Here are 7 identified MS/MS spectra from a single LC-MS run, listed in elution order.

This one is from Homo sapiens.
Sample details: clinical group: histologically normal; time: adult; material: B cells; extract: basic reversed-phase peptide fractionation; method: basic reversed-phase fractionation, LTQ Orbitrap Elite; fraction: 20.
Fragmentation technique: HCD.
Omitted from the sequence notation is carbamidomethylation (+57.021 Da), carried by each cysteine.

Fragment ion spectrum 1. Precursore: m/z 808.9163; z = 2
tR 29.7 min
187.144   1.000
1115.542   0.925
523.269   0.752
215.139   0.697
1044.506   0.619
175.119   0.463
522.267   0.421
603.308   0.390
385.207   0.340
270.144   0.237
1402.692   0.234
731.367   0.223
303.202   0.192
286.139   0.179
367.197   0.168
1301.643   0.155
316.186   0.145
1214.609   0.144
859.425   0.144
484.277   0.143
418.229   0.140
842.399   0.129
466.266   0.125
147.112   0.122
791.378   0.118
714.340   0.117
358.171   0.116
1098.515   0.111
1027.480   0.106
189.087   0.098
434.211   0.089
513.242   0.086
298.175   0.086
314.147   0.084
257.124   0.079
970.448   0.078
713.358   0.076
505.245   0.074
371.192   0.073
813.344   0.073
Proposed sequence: TITSVAGQQQGQDGVK
Conf.: 0.99
Molecular formula: C66H113N21O26 | Theoretical neutral mass: 1615.8166 Da | Explained intensity: 68% | Protein's organism: Homo sapiens | Measured neutral mass: 1615.818 Da
Ion assignments:
| m/z | ion |
|---|---|
| 147.11 | y1 |
| 187.14 | a2 |
| 189.09 | internal-TS |
| 215.14 | b2 |
| 257.12 | internal-QQ |
| 298.18 | b3-H2O |
| 303.20 | y3 |
| 314.15 | internal-GQQ |
| 316.19 | b3 |
| 385.21 | b4-H2O |
| 418.23 | y4 |
| 484.28 | b5-H2O |
| 603.31 | y6 |
| 713.36 | y7-H2O |
| 714.34 | y7-NH3 |
| 731.37 | y7 |
| 842.40 | y8-NH3 |
| 859.43 | y8 |
| 1027.48 | y10-NH3 |
| 1044.51 | y10 |
| 1098.52 | y11-NH3 |
| 1115.54 | y11 |
| 1214.61 | y12 |
| 1301.64 | y13 |
| 1402.69 | y14 |

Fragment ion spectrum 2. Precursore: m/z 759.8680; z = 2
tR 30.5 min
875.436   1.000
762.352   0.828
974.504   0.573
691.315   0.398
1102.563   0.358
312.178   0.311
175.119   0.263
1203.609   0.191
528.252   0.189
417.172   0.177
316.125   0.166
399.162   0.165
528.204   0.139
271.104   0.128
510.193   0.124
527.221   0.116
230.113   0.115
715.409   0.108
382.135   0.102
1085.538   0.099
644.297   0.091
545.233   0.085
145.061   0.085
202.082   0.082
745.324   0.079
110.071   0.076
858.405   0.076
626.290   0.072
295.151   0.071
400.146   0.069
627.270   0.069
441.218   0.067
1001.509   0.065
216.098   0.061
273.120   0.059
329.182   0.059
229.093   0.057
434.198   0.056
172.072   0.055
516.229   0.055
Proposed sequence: SGGNTQVIAYSEHR
Conf.: 0.99
Molecular formula: C63H99N21O23 | Theoretical neutral mass: 1517.7223 Da | Explained intensity: 91% | Protein's organism: Homo sapiens | Measured neutral mass: 1517.721 Da
Ion assignments:
| m/z | ion |
|---|---|
| 110.07 | immonium H |
| 145.06 | b2 |
| 172.07 | internal-GN |
| 175.12 | y1 |
| 202.08 | b3 |
| 216.10 | internal-NT |
| 229.09 | internal-GGN |
| 230.11 | internal-TQ |
| 273.12 | internal-GNT |
| 295.15 | y2-NH3 |
| 312.18 | y2 |
| 316.13 | b4 |
| 329.18 | internal-TQV |
| 399.16 | b5-H2O |
| 400.15 | b5-NH3 |
| 417.17 | b5 |
| 441.22 | y3 |
| 527.22 | b6-H2O |
| 528.20 | b6-NH3 |
| 528.25 | y4 |
| 545.23 | b6 |
| 626.29 | b7-H2O |
| 627.27 | b7-NH3 |
| 644.30 | b7 |
| 691.32 | y5 |
| 745.32 | y6-NH3 |
| 762.35 | y6 |
| 858.41 | y7-NH3 |
| 875.44 | y7 |
| 974.50 | y8 |
| 1085.54 | y9-NH3 |
| 1102.56 | y9 |
| 1203.61 | y10 |

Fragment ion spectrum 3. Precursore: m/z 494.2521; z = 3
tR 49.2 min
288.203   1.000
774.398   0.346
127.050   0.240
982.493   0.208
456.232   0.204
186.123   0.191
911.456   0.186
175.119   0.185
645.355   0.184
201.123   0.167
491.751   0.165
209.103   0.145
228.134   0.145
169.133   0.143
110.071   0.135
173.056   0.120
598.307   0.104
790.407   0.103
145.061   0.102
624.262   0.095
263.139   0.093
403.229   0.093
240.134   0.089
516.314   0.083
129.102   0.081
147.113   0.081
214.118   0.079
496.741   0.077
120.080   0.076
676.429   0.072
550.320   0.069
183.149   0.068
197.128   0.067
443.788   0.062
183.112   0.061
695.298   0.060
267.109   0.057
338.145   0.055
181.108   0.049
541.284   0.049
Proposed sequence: GDLNVAHEEIDLR
Conf.: 0.99
Molecular formula: C62H101N19O23 | Theoretical neutral mass: 1479.7318 Da | Explained intensity: 70% | Protein's organism: Homo sapiens | Measured neutral mass: 1479.734 Da
Ion assignments:
| m/z | ion |
|---|---|
| 110.07 | immonium H |
| 145.06 | a2 |
| 173.06 | b2 |
| 175.12 | y1 |
| 181.11 | internal-AH-CO |
| 186.12 | internal-NV-CO |
| 209.10 | internal-AH |
| 214.12 | internal-NV |
| 228.13 | internal-LN |
| 267.11 | internal-HE |
| 288.20 | y2 |
| 338.15 | internal-AHE |
| 403.23 | y3 |
| 456.23 | y7++ |
| 491.75 | y8++ |
| 516.31 | y4 |
| 541.28 | y9++ |
| 598.31 | y10++ |
| 645.36 | y5 |
| 774.40 | y6 |
| 911.46 | y7 |
| 982.49 | y8 |

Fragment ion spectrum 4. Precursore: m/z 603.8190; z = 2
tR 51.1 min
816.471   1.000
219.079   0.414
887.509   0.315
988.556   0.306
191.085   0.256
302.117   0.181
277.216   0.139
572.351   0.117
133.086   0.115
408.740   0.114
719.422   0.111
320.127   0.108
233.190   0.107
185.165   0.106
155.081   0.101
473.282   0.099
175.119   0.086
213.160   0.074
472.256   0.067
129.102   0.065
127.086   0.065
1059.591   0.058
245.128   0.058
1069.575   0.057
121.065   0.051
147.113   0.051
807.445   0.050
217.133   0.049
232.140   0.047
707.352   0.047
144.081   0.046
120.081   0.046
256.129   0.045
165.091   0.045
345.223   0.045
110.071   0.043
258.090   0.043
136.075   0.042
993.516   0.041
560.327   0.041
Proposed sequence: M(ox)ATAPFVQIGR
Conf.: 0.99
Molecular formula: C53H87N15O15S | Theoretical neutral mass: 1205.6227 Da | Explained intensity: 75% | Protein's organism: Homo sapiens | Measured neutral mass: 1205.623 Da
Ion assignments:
| m/z | ion |
|---|---|
| 120.08 | immonium F |
| 155.08 | b2-CH4SO |
| 175.12 | y1 |
| 191.09 | a2 |
| 217.13 | internal-PF-CO |
| 219.08 | b2 |
| 232.14 | y2 |
| 245.13 | internal-PF |
| 256.13 | b3-CH4SO |
| 302.12 | b3-H2O |
| 320.13 | b3 |
| 345.22 | y3 |
| 408.74 | y7++ |
| 472.26 | internal-PFVQ |
| 473.28 | y4 |
| 572.35 | y5 |
| 719.42 | y6 |
| 816.47 | y7 |
| 887.51 | y8 |
| 988.56 | y9 |
| 1059.59 | y10 |

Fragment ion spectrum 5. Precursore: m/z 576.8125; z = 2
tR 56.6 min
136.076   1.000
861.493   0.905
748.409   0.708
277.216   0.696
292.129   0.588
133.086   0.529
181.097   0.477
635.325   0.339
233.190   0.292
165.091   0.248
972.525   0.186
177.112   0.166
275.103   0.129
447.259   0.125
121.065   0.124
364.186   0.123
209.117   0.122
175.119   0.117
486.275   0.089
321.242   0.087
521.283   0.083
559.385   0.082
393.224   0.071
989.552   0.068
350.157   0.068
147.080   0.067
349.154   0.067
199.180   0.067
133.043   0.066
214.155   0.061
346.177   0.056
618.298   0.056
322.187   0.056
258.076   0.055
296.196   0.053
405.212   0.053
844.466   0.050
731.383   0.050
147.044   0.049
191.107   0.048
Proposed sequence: YQILNQAFR
Conf.: 0.99
Molecular formula: C53H81N15O14 | Theoretical neutral mass: 1151.6087 Da | Explained intensity: 54% | Protein's organism: Homo sapiens | Measured neutral mass: 1151.610 Da
Ion assignments:
| m/z | ion |
|---|---|
| 136.08 | immonium Y |
| 175.12 | y1 |
| 275.10 | b2-NH3 |
| 292.13 | b2 |
| 322.19 | y2 |
| 393.22 | y3 |
| 405.21 | b3 |
| 521.28 | y4 |
| 618.30 | y5-NH3 |
| 635.33 | y5 |
| 731.38 | y6-NH3 |
| 748.41 | y6 |
| 844.47 | y7-NH3 |
| 861.49 | y7 |
| 972.53 | y8-NH3 |
| 989.55 | y8 |

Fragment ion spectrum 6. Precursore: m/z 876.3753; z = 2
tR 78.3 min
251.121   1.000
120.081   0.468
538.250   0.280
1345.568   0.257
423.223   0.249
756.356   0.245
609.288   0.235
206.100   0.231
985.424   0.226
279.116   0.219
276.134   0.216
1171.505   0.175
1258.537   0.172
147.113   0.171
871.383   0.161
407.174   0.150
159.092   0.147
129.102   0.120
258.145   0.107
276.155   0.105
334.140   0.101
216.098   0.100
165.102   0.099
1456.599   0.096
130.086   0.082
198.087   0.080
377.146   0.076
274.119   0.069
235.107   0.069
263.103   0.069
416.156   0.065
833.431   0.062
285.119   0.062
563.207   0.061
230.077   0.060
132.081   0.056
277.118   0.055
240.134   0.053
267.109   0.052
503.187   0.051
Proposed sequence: MFQSSWNDFADFEK
Conf.: 0.99
Molecular formula: C80H106N18O25S | Theoretical neutral mass: 1750.7297 Da | Explained intensity: 89% | Protein's organism: Homo sapiens | Measured neutral mass: 1750.736 Da
Ion assignments:
| m/z | ion |
|---|---|
| 120.08 | immonium F |
| 129.10 | y1-H2O |
| 130.09 | y1-NH3 |
| 147.11 | y1 |
| 159.09 | immonium W |
| 198.09 | internal-QS-H2O |
| 216.10 | internal-QS |
| 230.08 | internal-ND |
| 235.11 | internal-DF-CO |
| 251.12 | a2 |
| 258.15 | y2-H2O |
| 263.10 | internal-DF |
| 274.12 | internal-SW |
| 276.13 | internal-FQ |
| 276.16 | y2 |
| 277.12 | internal-FE |
| 279.12 | b2 |
| 334.14 | internal-DFA |
| 377.15 | internal-NDF |
| 407.17 | b3 |
| 416.16 | internal-WND |
| 423.22 | y3 |
| 503.19 | internal-SWND |
| 538.25 | y4 |
| 609.29 | y5 |
| 756.36 | y6 |
| 871.38 | y7 |
| 985.42 | y8 |
| 1171.51 | y9 |
| 1258.54 | y10 |
| 1345.57 | y11 |
| 1456.60 | y12-NH3 |

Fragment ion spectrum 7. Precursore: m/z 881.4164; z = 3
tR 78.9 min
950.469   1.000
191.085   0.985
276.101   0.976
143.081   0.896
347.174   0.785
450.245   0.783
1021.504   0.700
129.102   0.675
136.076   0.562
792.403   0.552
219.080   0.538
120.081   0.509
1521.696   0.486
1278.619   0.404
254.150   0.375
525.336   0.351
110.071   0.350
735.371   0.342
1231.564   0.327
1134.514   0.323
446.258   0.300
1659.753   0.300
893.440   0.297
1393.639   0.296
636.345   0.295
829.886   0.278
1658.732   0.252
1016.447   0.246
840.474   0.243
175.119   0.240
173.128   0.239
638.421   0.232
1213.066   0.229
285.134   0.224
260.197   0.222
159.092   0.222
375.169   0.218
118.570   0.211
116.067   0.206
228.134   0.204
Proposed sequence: SMGVYDIAFHQDGSLAGTGGLDAFGR
Conf.: 0.90
Molecular formula: C115H172N32O38S | Theoretical neutral mass: 2641.2231 Da | Explained intensity: 58% | Protein's organism: Homo sapiens | Measured neutral mass: 2641.227 Da
Ion assignments:
| m/z | ion |
|---|---|
| 110.07 | immonium H |
| 120.08 | immonium F |
| 136.08 | immonium Y |
| 175.12 | y1 |
| 191.09 | a2 |
| 219.08 | b2 |
| 228.13 | internal-GGL |
| 276.10 | b3 |
| 285.13 | internal-FH |
| 347.17 | a4 |
| 375.17 | b4 |
| 450.25 | y4 |
| 735.37 | y7 |
| 792.40 | y8 |
| 829.89 | y17++ |
| 893.44 | y9 |
| 950.47 | y10 |
| 1021.50 | y11 |
| 1231.56 | b11-H2O |